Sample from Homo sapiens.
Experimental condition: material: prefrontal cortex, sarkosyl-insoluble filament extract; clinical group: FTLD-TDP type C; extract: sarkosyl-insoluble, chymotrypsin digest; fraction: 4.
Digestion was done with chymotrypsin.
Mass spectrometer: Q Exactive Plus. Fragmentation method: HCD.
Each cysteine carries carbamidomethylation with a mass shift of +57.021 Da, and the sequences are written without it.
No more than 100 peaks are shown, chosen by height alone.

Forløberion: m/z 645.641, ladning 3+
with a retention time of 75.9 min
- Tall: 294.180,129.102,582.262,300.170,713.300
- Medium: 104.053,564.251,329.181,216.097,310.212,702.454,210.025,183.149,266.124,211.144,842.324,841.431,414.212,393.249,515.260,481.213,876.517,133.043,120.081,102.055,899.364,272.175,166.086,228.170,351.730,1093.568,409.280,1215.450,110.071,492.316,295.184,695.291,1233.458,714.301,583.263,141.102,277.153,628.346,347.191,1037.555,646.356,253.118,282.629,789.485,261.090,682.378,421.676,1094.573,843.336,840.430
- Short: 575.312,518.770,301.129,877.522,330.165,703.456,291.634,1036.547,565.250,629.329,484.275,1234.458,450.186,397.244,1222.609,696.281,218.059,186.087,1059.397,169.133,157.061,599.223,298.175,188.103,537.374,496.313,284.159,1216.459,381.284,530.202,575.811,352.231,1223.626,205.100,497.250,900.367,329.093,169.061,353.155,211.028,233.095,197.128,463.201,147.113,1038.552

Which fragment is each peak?
166.086 = y1 +F, 294.180 = y2 +K, 393.249 = y3 +V, 197.128 = y3++, 492.316 = y4 +V, 702.454 = y6 +PI, 351.730 = y6++, 789.485 = y7 +S, 876.517 = y8 +S, 1036.547 = y9 +C, 1093.568 = y10 +G, 1222.609 = y11 +E, 266.124 = b2 +HQ, 353.155 = b3 +S, 481.213 = b4 +Q, 582.262 = b5 +T, 291.634 = b5++, 713.300 = b6 +M, 421.676 = b7++ +E, 899.364 = b8 +G, 450.186 = b8++, 1059.397 = b9 +C, 530.202 = b9++, 1233.458 = b11 +SS, 277.153 = y2-NH3, 463.201 = b4-H2O, 564.251 = b5-H2O, 282.629 = b5-H2O++, 695.291 = b6-H2O, 696.281 = b6-NH3, 1215.450 = b11-H2O, 183.149 = PI-CO internal, 188.103 = QS-CO internal, 205.100 = TM-CO internal, 211.144 = PI internal, 216.097 = QS internal, 218.059 = GC internal, 228.170 = VK internal, 233.095 = TM internal, 261.090 = ME internal, 298.175 = SPI internal, 310.212 = PIV internal, 397.244 = SPIV internal, 409.280 = PIVV internal, 537.374 = PIVVK internal, 102.055 = immonium E, 104.053 = immonium M, 110.071 = immonium H, 120.081 = immonium F, 133.043 = immonium C(cam), 295.184 = y2 isotope, 352.231 = y6++ isotope, 565.250 = b5-H2O isotope, 583.263 = b5 isotope, 703.456 = y6 isotope, 714.301 = b6 isotope, 877.522 = y8 isotope, 900.367 = b8 isotope, 1094.573 = y10 isotope, 1216.459 = b11-H2O isotope, 1234.458 = b11 isotope

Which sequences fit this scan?
HQSQTMEGCSSPIVVKF - 0.99

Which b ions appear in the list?
b2, b3, b4, b5, b6, b7, b8, b9 and b11.

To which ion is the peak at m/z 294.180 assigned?
m/z 294.180 is due to y2, that is, the last 2 residues (KF), charge 1+.

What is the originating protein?
CUGBP Elav-like family member 2 (CELF2, O95319), residues 193 to 209.

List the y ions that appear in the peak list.
y1, y2, y3, y4, y6, y7, y8, y9, y10 and y11.